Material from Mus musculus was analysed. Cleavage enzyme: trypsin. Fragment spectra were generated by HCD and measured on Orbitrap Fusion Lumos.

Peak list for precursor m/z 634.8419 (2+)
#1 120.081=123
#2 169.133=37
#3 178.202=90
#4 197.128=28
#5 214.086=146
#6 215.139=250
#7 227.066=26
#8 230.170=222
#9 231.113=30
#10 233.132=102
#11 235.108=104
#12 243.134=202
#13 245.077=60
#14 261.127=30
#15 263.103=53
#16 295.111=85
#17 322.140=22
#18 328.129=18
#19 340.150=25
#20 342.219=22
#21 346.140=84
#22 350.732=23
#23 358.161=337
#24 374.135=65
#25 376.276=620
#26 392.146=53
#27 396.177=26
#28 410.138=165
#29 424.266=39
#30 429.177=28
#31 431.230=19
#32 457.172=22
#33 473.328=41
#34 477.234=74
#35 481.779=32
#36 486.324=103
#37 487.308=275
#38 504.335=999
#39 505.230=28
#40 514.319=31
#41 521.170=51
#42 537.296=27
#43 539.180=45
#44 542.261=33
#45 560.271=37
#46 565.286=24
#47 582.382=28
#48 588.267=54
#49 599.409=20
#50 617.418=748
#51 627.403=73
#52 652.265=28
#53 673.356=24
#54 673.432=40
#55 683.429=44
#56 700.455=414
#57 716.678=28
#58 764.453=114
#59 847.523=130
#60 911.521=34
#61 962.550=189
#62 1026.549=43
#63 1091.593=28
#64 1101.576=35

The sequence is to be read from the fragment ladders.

Precursor m/z = 634.8419, charge = 2+, neutral mass = 1267.669 Da.

y ladder as read from the C-terminus, with water plus a proton (19.018) as the base:
y1 376.276: +357.258 = K(+229.16)
y2 504.335: +128.059 = Q
y3 617.418: +113.083 = L/I
y4 764.453: +147.035 = M(+15.99)
y5 911.521: +147.068 = F
y6 1026.549: +115.028 = D
Intact peptide (MH+) less the final y ion: 242.13 = tentatively E + L/I, order unknown

From a start of one proton (1.007), the b ions read from the N-terminal end:
b2 243.134: +242.127 = tentatively E + L/I, order unknown
b3 358.161: +115.027 = D
b4 505.230: +147.069 = F
b5 652.265: +147.035 = M(+15.99)
From the final b ion to the whole peptide (MH+ minus water): 598.40 = a gap of unknown composition

The steps fix [gap 242.127]DFM(+15.99)LQK(+229.16), where a mass stands for residues that they leave open. L stands for leucine or isoleucine, which have the same mass.

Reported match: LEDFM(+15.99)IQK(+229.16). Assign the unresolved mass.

- LE: calculated 242.127, observed 242.127
The whole peptide comes to 1267.669 Da, against 1267.669 measured.

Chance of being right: 99%
Interpreted peaks: 120.081 [imm(F)], 215.139 [a2], 227.066 [int ED-H2O], 230.170 [cleaved tag], 233.132 [int M(+15.99)I-CO], 235.108 [int DF-CO], 243.134 [b2], 245.077 [int ED], 261.127 [int M(+15.99)I], 263.103 [int DF], 295.111 [int FM(+15.99)], 340.150 [b3-H2O], 358.161 [b3], 374.135 [int EDF-H2O], 376.276 [y1], 392.146 [int EDF], 410.138 [int DFM(+15.99)], 477.234 [a4], 486.324 [y2-H2O], 487.308 [y2-NH3], 504.335 [y2], 505.230 [b4], 539.180 [int EDFM(+15.99)], 588.267 [b5-CH4SO], 599.409 [y3-H2O], 617.418 [y3], 652.265 [b5], 700.455 [y4-CH4SO], 764.453 [y4], 847.523 [y5-CH4SO], 911.521 [y5], 962.550 [y6-CH4SO], 1026.549 [y6], 1091.593 [y7-CH4SO]